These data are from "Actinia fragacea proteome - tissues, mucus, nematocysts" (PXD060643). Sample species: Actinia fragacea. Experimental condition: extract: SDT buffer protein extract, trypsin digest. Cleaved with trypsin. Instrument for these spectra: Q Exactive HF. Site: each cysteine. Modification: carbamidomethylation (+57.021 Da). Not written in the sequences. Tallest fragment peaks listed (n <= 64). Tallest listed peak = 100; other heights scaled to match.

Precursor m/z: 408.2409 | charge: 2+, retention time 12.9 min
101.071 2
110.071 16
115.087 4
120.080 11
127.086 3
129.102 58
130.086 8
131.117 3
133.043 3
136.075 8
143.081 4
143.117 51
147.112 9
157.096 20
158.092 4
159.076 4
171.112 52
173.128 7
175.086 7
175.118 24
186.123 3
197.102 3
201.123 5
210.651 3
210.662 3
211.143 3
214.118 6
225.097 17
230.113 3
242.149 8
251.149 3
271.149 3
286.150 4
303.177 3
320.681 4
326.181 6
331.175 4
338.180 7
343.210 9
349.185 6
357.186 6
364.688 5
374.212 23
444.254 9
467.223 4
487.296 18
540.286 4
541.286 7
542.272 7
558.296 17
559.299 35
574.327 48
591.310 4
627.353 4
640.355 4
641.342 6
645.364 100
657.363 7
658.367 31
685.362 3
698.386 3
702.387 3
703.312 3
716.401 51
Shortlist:
1. VAASIAQR [99%]
Molecular formula: C34H62N12O11; Calculated mass: 814.4661 Da; Bond coverage: 7 of 7; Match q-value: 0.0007; Protein match: Far upstream element-binding protein 3-like isoform X1 (LOC116290080, A0A6P8H924); Residues: 98-105; Measured neutral mass: 814.467 Da; Cleavage: one end was not made by the enzyme; Residues the ladder does not order: none
Labelled peaks:
101.071 2 immonium Q
110.071 16 unknown
115.087 4 int. AA-28
120.080 11 unknown
127.086 3 unknown
129.102 58 unknown
130.086 8 unknown
131.117 3 unknown
133.043 3 unknown
136.075 8 unknown
143.081 4 int. AA
143.117 51 a2
147.112 9 unknown
157.096 20 unknown
158.092 4 y1-17
159.076 4 int. AS
171.112 52 b2
173.128 7 int. SI-28
175.086 7 unknown
175.118 24 y1
186.123 3 unknown
197.102 3 unknown
201.123 5 int. SI
210.651 3 unknown
210.662 3 unknown
211.143 3 unknown
214.118 6 unknown
225.097 17 unknown
230.113 3 int. AAS
242.149 8 b3
251.149 3 unknown
271.149 3 unknown
286.150 4 y2-17
303.177 3 y2
320.681 4 unknown
326.181 6 unknown
331.175 4 unknown
338.180 7 unknown
343.210 9 unknown
349.185 6 unknown
357.186 6 y3-17
364.688 5 unknown
374.212 23 y3
444.254 9 unknown
467.223 4 unknown
487.296 18 y4
540.286 4 unknown
541.286 7 unknown
542.272 7 unknown
558.296 17 unknown
559.299 35 unknown
574.327 48 y5
591.310 4 unknown
627.353 4 y6-18
640.355 4 unknown
641.342 6 unknown
645.364 100 y6
657.363 7 unknown
658.367 31 unknown
685.362 3 unknown
698.386 3 y7-18
702.387 3 unknown
703.312 3 unknown
716.401 51 y7